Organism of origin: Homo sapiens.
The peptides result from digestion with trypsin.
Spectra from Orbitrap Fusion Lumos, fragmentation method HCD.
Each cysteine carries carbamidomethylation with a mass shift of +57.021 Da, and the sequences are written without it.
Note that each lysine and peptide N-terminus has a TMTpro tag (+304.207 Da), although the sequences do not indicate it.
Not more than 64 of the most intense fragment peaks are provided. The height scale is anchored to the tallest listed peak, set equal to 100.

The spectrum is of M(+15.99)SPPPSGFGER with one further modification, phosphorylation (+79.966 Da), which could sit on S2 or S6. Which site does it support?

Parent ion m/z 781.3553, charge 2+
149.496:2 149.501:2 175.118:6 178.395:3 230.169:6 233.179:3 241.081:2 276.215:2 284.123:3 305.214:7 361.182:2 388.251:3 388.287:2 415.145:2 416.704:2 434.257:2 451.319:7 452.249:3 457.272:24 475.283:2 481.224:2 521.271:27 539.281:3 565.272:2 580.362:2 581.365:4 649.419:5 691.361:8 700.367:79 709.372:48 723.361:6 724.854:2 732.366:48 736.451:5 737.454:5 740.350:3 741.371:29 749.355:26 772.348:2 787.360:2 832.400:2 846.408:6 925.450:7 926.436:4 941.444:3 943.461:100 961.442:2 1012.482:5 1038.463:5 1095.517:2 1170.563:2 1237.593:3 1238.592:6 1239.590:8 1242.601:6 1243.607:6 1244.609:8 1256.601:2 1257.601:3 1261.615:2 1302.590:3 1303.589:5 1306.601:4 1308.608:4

The modification lies on S2, hence M(+15.99)S(+79.97)PPPSGFGER. Fits S2, not S6: y(7) at 749.355, y(8) at 846.408 and y(9) at 943.461.

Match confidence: very strong
Annotation: 175.118: y(1); 305.214: whole tag; 361.182: y(3); 452.249: b(1); 521.271: b(2)-H3PO4; 565.272: y(5); 732.366: prec-H3PO4++; 749.355: y(7); 772.348: prec-H2O++; 846.408: y(8); 925.450: y(9)-H2O; 926.436: y(9)-NH3; 943.461: y(9); 1012.482: y(10)-H3PO4